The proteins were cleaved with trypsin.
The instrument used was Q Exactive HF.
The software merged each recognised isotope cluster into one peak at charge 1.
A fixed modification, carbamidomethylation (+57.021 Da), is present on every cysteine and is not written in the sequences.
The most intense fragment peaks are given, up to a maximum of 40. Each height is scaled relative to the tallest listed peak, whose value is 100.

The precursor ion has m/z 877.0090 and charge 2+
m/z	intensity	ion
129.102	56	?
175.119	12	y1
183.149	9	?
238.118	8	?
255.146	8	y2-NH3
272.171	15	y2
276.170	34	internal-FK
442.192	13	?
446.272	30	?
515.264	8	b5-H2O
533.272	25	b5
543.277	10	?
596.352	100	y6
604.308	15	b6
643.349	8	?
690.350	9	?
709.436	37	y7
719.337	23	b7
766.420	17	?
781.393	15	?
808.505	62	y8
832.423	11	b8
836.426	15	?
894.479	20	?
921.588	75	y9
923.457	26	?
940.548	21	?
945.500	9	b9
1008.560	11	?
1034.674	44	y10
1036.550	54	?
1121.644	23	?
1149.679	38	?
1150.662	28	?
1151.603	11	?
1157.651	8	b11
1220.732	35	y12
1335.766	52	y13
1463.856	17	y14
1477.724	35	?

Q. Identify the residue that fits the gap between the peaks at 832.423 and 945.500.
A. The observed gap, 113.077, agrees with the residue mass of leucine or isoleucine (L/I), 113.084.

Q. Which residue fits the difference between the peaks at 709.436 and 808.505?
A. The gap amounts to 99.069; the matching residue is valine (V) at residue mass 99.068.

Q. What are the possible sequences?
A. AAFKDADIIVIPAGVPR
P(correct): 90%

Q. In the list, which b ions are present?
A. b5, b6, b7, b8, b9 and b11.